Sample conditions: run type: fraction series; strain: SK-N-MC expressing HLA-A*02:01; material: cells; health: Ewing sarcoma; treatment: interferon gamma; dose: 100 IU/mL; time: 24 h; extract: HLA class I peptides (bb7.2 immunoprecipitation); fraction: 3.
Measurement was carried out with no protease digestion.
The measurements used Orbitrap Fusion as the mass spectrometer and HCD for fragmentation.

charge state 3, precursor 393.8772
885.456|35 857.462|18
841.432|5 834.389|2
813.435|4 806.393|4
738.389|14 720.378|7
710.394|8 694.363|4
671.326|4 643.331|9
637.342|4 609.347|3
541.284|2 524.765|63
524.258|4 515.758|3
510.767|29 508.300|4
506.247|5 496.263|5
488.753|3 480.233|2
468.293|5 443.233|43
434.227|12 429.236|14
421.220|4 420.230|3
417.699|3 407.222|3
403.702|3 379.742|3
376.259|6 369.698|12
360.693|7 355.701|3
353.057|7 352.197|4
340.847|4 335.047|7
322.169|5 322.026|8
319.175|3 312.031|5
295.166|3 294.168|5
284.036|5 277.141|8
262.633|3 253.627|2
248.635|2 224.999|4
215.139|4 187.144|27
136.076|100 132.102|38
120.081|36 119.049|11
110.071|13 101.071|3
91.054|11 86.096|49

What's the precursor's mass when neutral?
In daltons, 1178.610, from (m/z − 1.00728) × 3.

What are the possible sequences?
TLHRETFYL (confidence 99%)

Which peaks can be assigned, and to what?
{"immonium L/I": 86.096, "immonium H": 110.071, "immonium F": 120.081, "y(1)": 132.102, "immonium Y": 136.076, "a(2)": 187.144, "b(2)": 215.139, "internal HR": 294.168, "y(2)": 295.166, "b(5)^2": 319.175, "b(3)": 352.197, "b(6)-H2O^2": 360.693, "b(6)^2": 369.698, "b(7)-H2O^2": 434.227, "b(7)^2": 443.233, "b(4)": 508.300, "b(8)-H2O^2": 515.758, "internal HRET": 524.258, "b(8)^2": 524.765, "a(5)": 609.347, "b(5)": 637.342, "a(6)": 710.394, "b(6)-H2O": 720.378, "b(6)": 738.389, "a(7)": 857.462, "b(7)": 885.456}

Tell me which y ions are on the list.
y1 and y2.